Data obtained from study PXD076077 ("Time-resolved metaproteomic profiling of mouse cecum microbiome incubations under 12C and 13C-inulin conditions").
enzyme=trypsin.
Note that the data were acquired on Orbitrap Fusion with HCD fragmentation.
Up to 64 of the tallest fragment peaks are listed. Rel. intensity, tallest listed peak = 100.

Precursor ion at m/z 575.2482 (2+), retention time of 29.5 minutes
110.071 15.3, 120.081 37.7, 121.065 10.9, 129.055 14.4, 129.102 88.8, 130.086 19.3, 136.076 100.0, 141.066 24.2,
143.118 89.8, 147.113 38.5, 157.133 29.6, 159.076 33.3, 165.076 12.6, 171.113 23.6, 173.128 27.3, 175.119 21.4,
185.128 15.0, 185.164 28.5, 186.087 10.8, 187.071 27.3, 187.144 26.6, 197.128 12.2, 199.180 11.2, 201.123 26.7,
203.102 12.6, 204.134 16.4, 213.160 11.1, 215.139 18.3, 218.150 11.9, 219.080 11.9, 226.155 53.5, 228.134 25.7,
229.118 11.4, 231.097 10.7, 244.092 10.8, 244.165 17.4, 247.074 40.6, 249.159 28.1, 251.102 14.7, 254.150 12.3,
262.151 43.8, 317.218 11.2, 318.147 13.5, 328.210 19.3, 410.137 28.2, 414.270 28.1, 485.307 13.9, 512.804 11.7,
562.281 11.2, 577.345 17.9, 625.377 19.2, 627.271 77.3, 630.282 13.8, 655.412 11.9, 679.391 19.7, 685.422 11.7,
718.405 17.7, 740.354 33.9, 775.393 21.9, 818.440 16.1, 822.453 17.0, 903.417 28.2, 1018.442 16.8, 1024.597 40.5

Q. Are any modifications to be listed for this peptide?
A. No, none to report.

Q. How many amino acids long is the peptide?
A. Peptide length = 9 residues.

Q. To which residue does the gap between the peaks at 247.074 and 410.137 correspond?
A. The interval measures 163.063 and matches tyrosine (Y), residue mass 163.063.

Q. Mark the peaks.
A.
imm Y	136.076
y1	175.119
a2	219.080
b2	247.074
y2	262.151
b3	410.137
y5	627.271
y6	740.354
y7	903.417
y8	1018.442

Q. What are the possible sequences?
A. MDYISYDSR (confidence 99%)

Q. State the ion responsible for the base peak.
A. m/z 136.076 is labelled imm Y, which refers to the immonium ion of tyrosine.

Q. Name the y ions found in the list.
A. y1, y2, y5, y6, y7 and y8.

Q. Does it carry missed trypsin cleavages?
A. There are none.

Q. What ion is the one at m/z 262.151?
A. The peak at m/z 262.151 is assigned to y2, which represents the last 2 residues (SR), charge 1+.